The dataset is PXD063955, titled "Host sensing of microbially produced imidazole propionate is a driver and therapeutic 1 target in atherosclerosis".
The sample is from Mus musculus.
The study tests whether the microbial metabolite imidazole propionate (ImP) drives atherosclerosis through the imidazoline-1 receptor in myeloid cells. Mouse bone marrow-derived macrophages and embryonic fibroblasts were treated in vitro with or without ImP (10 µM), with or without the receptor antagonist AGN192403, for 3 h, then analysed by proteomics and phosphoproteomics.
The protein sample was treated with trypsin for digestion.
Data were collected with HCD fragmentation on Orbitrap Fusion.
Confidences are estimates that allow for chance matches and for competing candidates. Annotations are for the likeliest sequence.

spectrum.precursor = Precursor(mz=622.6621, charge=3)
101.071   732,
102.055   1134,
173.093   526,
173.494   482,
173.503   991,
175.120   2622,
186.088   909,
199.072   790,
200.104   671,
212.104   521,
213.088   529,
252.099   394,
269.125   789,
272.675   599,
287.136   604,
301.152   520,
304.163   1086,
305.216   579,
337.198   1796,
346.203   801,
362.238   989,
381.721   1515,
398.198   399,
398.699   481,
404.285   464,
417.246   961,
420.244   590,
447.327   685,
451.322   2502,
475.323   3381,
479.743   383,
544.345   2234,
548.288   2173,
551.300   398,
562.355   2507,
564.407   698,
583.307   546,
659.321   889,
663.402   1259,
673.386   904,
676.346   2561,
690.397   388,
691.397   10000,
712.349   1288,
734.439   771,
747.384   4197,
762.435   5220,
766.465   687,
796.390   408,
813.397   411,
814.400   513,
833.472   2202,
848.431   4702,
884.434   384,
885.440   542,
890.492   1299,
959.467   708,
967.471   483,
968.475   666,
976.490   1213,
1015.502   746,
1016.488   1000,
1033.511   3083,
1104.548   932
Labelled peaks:
175.120,y1
304.163,y2
417.246,y3
548.288,y4
676.346,y5
747.384,y6
848.431,y7
976.490,y8
1033.511,y9
1104.548,y10
362.238,b1
475.323,b2
562.355,b3
691.397,b4
762.435,b5
833.472,b6
890.492,b7
287.136,y2-NH3
659.321,y5-NH3
959.467,y8-NH3
479.743,y8-H2O++
1015.502,y9-H2O
1016.488,y9-NH3
544.345,b3-H2O
673.386,b4-H2O
447.327,a2
663.402,a4
734.439,a5
173.093,int. TA
186.088,int. GQ
200.104,int. AQ
301.152,int. QTA
101.071,Imm-Q
102.055,Imm-E
305.216,intact tag
What it could be: {"[+304.2071]-GLSEAAGQTAQMLER": "near certain, 99%"}
Modified residues: a TMTpro tag on the N-terminus
Elemental formula: C71[13C]7H133N21[15N]2O27S
Calculated monoisotopic mass: 1864.9638 Da
Intensity explained: 75%
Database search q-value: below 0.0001
Protein match: Chromosome-associated kinesin KIF4 (Kif4, P33174)
Order not fixed by the main ion series: none
Probable second peptide in the scan: [+304.2071]-DYETATLSDIK[+304.2071] [z=3] - y1 451.322, y2 564.407, b2 583.307, b3 712.349, y4 766.465, b4 813.397, b5 884.434